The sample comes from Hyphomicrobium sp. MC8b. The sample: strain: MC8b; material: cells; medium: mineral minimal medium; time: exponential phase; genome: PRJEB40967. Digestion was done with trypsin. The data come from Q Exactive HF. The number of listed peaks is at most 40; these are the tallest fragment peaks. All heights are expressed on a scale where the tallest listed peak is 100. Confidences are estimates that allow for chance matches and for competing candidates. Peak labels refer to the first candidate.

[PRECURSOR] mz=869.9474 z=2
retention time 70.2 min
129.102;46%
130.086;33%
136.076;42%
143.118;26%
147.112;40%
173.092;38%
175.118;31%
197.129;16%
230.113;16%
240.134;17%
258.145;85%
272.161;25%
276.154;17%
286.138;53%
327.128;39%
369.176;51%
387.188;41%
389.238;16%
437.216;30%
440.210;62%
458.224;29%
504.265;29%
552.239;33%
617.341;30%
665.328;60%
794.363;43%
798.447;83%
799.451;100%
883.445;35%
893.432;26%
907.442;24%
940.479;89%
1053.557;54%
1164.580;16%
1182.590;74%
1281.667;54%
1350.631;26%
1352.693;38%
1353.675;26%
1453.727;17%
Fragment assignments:
129.102	y1-H2O
130.086	y1-NH3
147.112	y1
173.092	int TA
258.145	a3
272.161	int GIT
276.154	y2
286.138	b3
369.176	b4-H2O
387.188	b4
389.238	y3
440.210	b5-H2O
458.224	b5
504.265	y4
617.341	y5
883.445	y7
940.479	y8
1053.557	y9
1164.580	y10-H2O
1182.590	y10
1281.667	y11
1350.631	b13
1352.693	y12
1453.727	y13
Proposed sequence: DGITAVEIGHELDIEK
Estimated confidence: 0.99
Modifications: none; Chemical formula: C75H123N19O28; Monoisotopic mass: 1737.8785 Da; Explained intensity: 62%; Backbone bonds with an ion: 12 of 15; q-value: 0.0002; Measured neutral mass: 1737.880 Da